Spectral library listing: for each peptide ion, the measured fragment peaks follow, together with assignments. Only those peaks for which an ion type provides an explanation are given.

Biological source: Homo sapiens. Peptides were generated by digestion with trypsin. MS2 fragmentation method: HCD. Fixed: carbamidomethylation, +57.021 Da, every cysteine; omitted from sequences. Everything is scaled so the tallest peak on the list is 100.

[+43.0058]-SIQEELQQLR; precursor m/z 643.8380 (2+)
226.1180[25] (b2-H2O+)
230.1131[5] (int QE-CO)
240.0973[5] (int QE-H2O)
242.1492[20] (int IQ)
244.1284[11] (b2+)
258.1078[16] (int QE)
288.2016[19] (y2+)
371.1902[6] (int IQE)
372.1867[10] (b3+)
387.1494[9] (int QEE)
416.2601[32] (y3+)
500.2339[5] (int IQEE)
501.2292[13] (b4+)
513.2714[44] (y8-H2O++)
522.2773[4] (y8++)
527.2938[8] (y4-NH3+)
544.3193[46] (y4+)
630.2699[6] (b5+)
657.4027[41] (y5+)
768.4302[4] (y6-H2O+)
769.4205[5] (y6-NH3+)
786.4448[56] (y6+)
897.4720[8] (y7-H2O+)
915.4861[100] (y7+)
1025.5309[8] (y8-H2O+)
1026.5205[28] (y8-NH3+)
1043.5448[52] (y8+)
Probability correct: 0.99

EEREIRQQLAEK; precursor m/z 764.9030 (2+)
101.0712[2] (imm. Q)
102.0549[2] (a1+)
112.0872[1] (imm. R-NH3)
129.1021[7] (y1-H2O+)
130.0863[3] (y1-NH3+)
147.1125[5] (y1+)
258.1443[5] (y2-H2O+)
276.1554[4] (y2+)
347.1913[5] (y3+)
407.2150[2] (b6++)
415.1932[5] (b3+)
460.2789[2] (y4+)
462.7284[2] (b7-NH3++)
471.2411[2] (b7++)
516.2394[2] (a4+)
526.7585[4] (b8-NH3++)
535.2708[2] (b8++)
544.2365[4] (b4+)
588.3351[2] (y5+)
591.8144[2] (b9++)
627.3348[9] (b10++)
635.8649[13] (y10++)
657.3225[2] (b5+)
682.8571[2] (b11-H2O++)
683.3482[3] (b11-NH3++)
691.3818[3] (y11-H2O++)
691.8562[35] (b11++)
700.3855[33] (y11++)
716.3953[2] (y6+)
755.9019[59] (precursor-H2O++)
756.3984[100] (precursor-NH3++)
796.3918[2] (b6-NH3+)
813.4229[2] (b6+)
924.4501[2] (b7-NH3+)
985.5800[4] (y8+)
1052.5081[4] (b8-NH3+)
1114.6119[3] (y9+)
1165.5935[2] (b9-NH3+)
1236.6313[2] (b10-NH3+)
Probability correct: 0.90

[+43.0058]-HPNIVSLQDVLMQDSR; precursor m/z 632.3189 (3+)
181.0718[10] (b1+)
187.1075[9] (int VS)
201.1233[9] (int SL)
212.1023[7] (int PN)
242.1487[7] (int LQ)
244.0923[25] (int QD)
262.1502[56] (y2+)
325.1862[13] (int PNI)
337.1741[12] (b6-H2O++)
346.1790[7] (b6++)
357.1761[11] (int LQD)
377.1776[16] (y3+)
393.7159[10] (b7-H2O++)
424.2555[9] (int PNIV)
444.2074[16] (int SLQD)
488.2146[8] (int LMQD)
505.2402[54] (y4+)
511.2840[6] (int PNIVS)
537.2543[5] (y9-H2O++)
587.2934[5] (b5-NH3+)
604.3187[37] (b5+)
636.2750[95] (y5+)
673.3408[33] (b6-H2O+)
691.3499[25] (b6+)
749.3590[100] (y6+)
786.4234[16] (b7-H2O+)
804.4355[9] (b7+)
848.4269[27] (y7+)
963.4521[43] (y8+)
1030.4919[8] (b9-NH3+)
1047.5193[31] (b9+)
1091.5107[15] (y9+)
1146.5881[9] (b10+)
Probability correct: 0.99